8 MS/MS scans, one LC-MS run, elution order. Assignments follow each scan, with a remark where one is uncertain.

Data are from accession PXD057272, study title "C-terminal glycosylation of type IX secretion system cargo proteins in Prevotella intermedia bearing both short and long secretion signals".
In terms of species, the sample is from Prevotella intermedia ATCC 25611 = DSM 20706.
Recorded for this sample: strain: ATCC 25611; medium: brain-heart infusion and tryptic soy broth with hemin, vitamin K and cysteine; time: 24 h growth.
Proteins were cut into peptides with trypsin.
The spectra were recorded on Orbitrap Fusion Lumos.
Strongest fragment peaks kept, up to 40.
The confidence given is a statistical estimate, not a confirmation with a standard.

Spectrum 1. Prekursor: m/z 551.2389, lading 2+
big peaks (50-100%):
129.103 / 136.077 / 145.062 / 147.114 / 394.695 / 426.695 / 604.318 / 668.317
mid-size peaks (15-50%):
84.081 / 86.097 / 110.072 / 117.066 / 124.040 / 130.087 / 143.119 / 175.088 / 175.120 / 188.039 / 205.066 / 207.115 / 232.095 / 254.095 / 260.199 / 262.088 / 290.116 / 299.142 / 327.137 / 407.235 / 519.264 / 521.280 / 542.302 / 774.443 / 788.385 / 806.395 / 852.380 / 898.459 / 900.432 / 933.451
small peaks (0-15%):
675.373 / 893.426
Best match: SGSWM(+31.99)NM(+15.99)IK, probability 0.50; SGSW(+31.99)MNM(+15.99)IK, probability 0.40
Positional isomers that this scan does not fully resolve.
Precursor neutral mass: 1100.463 Da
Peak assignments under the best match: 84.08 immonium K-NH3 | 86.10 immonium L/I | 117.07 a2 | 129.10 y1-H2O | 130.09 y1-NH3 | 145.06 b2 | 147.11 y1 | 232.10 b3 | 260.20 y2 | 407.24 y3 | 521.28 y4 | 806.40 y6-CH4SO | 893.43 y7-CH4SO

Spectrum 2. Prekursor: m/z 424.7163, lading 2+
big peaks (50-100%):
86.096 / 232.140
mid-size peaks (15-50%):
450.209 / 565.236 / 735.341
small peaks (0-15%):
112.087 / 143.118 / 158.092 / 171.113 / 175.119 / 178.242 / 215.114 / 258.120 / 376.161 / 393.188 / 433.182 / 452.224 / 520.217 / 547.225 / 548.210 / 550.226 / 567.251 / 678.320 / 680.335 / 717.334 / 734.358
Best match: KEHGYGR via the M+2 peak, probability 0.95
Mods: none; Calculated monoisotopic mass: 845.4144 Da; Bond coverage: 3 of 6; Precursor neutral mass: 847.418 Da (M+2 peak)
Peak assignments: 112.09 immonium R-NH3 | 158.09 y1-NH3 | 175.12 y1 | 215.11 y2-NH3 | 232.14 y2 | 452.22 b4

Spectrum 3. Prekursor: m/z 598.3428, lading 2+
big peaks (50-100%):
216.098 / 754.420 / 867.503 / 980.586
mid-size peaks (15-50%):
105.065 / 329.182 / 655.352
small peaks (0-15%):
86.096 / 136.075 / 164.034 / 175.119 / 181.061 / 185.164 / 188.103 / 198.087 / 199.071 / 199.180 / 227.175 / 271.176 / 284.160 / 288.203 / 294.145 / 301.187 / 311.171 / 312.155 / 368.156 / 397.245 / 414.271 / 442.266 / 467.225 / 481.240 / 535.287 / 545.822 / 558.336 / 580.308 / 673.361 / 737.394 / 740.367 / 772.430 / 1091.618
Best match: SQLIVN(-17.03)GNVIR, probability 0.70
Precursor neutral mass: 1194.671 Da
Peak assignments: 86.10 immonium L/I | 175.12 y1 | 188.10 a2 | 198.09 b2-H2O | 199.07 b2-NH3 | 199.18 int. LI-CO | 216.10 b2 | 227.18 int. LI | 271.18 y2-NH3 | 288.20 y2 | 301.19 a3 | 311.17 b3-H2O | 312.16 b3-NH3 | 329.18 b3 | 368.16 int. VN(-17.03)GN | 414.27 a4 | 442.27 b4 | 558.34 y5 | 655.35 y6 | 737.39 y7-NH3 | 754.42 y7 | 867.50 y8 | 980.59 y9 | 1091.62 y10-NH3

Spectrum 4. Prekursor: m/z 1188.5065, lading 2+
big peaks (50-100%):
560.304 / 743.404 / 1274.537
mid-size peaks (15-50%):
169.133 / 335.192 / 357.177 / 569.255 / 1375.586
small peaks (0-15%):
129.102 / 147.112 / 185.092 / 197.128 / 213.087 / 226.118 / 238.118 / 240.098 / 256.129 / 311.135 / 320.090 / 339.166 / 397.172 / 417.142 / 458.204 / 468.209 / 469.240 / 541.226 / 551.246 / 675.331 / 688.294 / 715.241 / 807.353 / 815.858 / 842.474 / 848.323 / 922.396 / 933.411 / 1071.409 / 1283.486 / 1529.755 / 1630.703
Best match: C(+47.98)VSPVPDPSATPEDEEDPQSTK, probability 0.40
Precursor neutral mass: 2374.998 Da
Peak assignments: 129.10 y1-H2O | 147.11 y1 | 169.13 int. PV-CO | 185.09 int. SP | 197.13 int. PV | 213.09 int. PD | 226.12 int. PQ | 238.12 int. PSA-H2O | 256.13 int. PSA | 320.09 b3-H2O | 335.19 y3 | 357.18 int. PSAT | 397.17 int. PDPS | 417.14 b4-H2O | 468.21 int. PDPSA | 560.30 y5 | 569.26 int. PDPSAT | 675.33 y6 | 688.29 y12++ | 715.24 int. PEDEED | 815.86 y15++ | 933.41 y8 | 1274.54 y11 | 1375.59 y12 | 1630.70 y15

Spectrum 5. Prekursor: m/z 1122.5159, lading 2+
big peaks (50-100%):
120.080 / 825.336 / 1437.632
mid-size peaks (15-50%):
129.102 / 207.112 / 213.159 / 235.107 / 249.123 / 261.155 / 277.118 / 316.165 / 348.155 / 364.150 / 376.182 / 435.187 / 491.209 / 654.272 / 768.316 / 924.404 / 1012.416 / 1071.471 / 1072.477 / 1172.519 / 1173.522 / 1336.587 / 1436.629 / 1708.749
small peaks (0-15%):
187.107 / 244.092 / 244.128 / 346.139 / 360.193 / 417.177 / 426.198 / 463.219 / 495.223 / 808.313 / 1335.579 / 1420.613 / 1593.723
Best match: not identified
Precursor neutral mass: 2243.017 Da

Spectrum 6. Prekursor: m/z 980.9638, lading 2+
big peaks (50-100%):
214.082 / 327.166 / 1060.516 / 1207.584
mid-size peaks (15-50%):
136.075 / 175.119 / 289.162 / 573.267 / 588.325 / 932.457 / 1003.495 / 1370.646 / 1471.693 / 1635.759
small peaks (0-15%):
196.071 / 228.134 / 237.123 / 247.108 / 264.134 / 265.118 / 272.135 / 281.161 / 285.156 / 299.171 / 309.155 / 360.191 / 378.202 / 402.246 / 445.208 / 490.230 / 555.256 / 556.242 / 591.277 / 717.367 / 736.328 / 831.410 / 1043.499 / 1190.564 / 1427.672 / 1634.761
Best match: (+42.01)-GNLYTYFGATNEWINR, probability 0.85
Mods: acetylation on the N-terminus; Calculated monoisotopic mass: 1959.9115 Da; Bond coverage: 14 of 15; Precursor neutral mass: 1959.913 Da
Peak assignments: 136.08 immonium Y | 175.12 y1 | 196.07 b2-H2O | 214.08 b2 | 228.13 int. NL | 237.12 int. YT-CO | 247.11 int. YT-H2O | 265.12 int. YT | 272.14 y2-NH3 | 289.16 y2 | 299.17 a3 | 309.16 b3-H2O | 327.17 b3 | 360.19 int. LYT-H2O | 378.20 int. LYT | 402.25 y3 | 490.23 b4 | 573.27 b5-H2O | 588.33 y4 | 591.28 b5 | 717.37 y5 | 736.33 b6-H2O | 831.41 y6 | 932.46 y7 | 1003.50 y8 | 1043.50 y9-NH3 | 1060.52 y9 | 1190.56 y10-NH3 | 1207.58 y10 | 1370.65 y11 | 1471.69 y12 | 1634.76 y13 | 1635.76 y13 M+1

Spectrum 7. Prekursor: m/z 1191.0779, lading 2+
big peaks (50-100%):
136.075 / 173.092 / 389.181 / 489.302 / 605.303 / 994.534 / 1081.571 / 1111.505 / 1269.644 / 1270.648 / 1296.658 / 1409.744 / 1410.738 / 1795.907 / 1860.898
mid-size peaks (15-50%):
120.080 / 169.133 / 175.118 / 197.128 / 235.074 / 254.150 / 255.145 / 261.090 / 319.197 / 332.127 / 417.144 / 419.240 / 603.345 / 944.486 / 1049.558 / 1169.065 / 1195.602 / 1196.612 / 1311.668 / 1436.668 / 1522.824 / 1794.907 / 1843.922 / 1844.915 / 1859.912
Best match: MEASM(+15.99)YEILTNSPFFNGLTAK via the M+1 peak, probability 0.90
Mods: oxidation on M5; Calculated monoisotopic mass: 2379.1127 Da; Bond coverage: 11 of 20; Precursor neutral mass: 2380.141 Da (M+1 peak)
Peak assignments: 120.08 immonium F | 136.08 immonium Y | 261.09 b2 | 319.20 y3 | 332.13 b3 | 489.30 y5 | 603.35 y6 | 994.53 y9 | 1081.57 y10 | 1195.60 y11 | 1196.61 y11 M+1 | 1296.66 y12 | 1409.74 y13 | 1410.74 y13 M+1 | 1522.82 y14

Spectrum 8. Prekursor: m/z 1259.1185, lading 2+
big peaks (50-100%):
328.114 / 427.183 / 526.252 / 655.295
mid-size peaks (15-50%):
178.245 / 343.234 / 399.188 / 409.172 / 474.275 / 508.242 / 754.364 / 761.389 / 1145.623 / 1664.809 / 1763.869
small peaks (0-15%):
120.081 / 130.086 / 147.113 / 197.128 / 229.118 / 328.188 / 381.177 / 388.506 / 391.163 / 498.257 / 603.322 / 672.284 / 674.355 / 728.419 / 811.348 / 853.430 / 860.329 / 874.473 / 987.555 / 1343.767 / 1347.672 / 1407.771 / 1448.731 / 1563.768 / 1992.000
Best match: (+26.02)-EGDVVEVVTDTSDGTILSAEMPVK, probability 0.90
Mods: an acetaldehyde adduct on the N-terminus; Calculated monoisotopic mass: 2516.2204 Da; Bond coverage: 18 of 23; Protein's organism: Prevotella intermedia; Precursor neutral mass: 2516.222 Da
Peak assignments: 130.09 y1-NH3 | 147.11 y1 | 197.13 int. PV | 229.12 int. VE | 328.11 b3 | 328.19 int. VVE | 343.23 y3 | 399.19 a4 | 409.17 b4-H2O | 427.18 b4 | 474.28 y4 | 498.26 a5 | 508.24 b5-H2O | 526.25 b5 | 603.32 y5 | 655.30 b6 | 674.36 y6 | 754.36 b7 | 761.39 y7 | 853.43 b8 | 874.47 y8 | 987.56 y9 | 1145.62 y11 | 1347.67 y13 | 1448.73 y14 | 1563.77 y15 | 1664.81 y16 | 1763.87 y17 | 1992.00 y19